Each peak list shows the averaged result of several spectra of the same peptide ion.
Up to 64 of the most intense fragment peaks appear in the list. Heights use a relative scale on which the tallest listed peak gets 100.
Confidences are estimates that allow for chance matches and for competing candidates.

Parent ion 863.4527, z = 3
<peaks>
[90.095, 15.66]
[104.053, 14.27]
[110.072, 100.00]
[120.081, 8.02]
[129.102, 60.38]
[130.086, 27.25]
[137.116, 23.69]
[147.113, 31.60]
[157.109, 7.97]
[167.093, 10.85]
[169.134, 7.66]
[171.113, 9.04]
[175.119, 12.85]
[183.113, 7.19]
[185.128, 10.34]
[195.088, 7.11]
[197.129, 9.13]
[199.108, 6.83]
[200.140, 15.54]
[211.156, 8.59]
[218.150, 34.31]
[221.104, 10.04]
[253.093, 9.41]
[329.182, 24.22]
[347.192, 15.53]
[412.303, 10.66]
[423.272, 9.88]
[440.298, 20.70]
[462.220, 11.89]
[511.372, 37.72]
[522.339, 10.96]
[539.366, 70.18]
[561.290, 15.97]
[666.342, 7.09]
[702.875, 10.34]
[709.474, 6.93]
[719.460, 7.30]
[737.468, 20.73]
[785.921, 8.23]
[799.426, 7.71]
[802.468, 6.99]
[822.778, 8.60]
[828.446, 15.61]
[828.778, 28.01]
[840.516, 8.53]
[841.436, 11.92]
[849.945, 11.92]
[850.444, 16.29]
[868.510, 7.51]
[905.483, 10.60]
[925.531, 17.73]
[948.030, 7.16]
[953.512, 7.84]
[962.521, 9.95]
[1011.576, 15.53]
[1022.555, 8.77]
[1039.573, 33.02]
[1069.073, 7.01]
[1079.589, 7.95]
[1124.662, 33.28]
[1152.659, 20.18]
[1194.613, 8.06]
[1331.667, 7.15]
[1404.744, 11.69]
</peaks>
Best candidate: RVALVPTMGNLHDGH[Carbamidomethyl]MKLVDEAK
Confidence: 60%
Lower-ranked matches: RVALVPTMGNLHDGHM[Carbamidomethyl]KLVDEAK (confidence 30%)
Same sequence; the site is what is uncertain.
Explained peaks (best match):
mz,ion
147.113,y1
218.150,y2
347.192,y3
462.220,y4
561.290,y5
802.468,y7
440.298,b4
539.366,b5
737.468,b7
868.510,b8
925.531,b9
1039.573,b10
1152.659,b11
1404.744,b13
702.875,b13^2+
129.102,y1-18
130.086,y1-17
200.140,y2-18
329.182,y3-18
120.081,b2-17^2+
423.272,b4-17
522.339,b5-17
719.460,b7-18
1022.555,b10-17
412.303,a4
511.372,a5
709.474,a7
840.516,a8
1011.576,a10
1124.662,a11
169.134,internal VP-28
171.113,internal VA
185.128,internal AL
197.129,internal VP
199.108,internal PT
253.093,internal HD
104.053,immonium M
110.072,immonium H

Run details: organism=Escherichia coli. The peptide ions were fragmented by HCD.